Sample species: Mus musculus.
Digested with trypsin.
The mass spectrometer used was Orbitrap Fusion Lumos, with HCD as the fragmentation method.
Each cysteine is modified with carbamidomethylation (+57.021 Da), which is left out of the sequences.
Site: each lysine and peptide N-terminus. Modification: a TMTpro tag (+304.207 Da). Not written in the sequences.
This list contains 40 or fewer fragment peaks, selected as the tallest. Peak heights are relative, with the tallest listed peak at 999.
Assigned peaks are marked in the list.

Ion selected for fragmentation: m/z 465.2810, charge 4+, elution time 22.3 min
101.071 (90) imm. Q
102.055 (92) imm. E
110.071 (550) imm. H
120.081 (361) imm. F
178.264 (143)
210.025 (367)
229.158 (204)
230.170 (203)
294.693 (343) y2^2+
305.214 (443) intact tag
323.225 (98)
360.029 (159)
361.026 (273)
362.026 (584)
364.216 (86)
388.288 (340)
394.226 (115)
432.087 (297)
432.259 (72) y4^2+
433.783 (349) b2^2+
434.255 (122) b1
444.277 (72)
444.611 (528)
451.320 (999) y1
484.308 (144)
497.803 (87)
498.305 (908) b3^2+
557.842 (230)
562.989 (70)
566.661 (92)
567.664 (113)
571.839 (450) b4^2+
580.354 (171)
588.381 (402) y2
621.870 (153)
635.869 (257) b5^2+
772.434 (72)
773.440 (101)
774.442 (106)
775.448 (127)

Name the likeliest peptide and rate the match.
EKEFQHK, very high, 99%

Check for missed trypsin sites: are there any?
Missed after K2; count 1.

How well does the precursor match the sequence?
Taking 465.2805 as the calculated m/z, the error equals +1.0 ppm.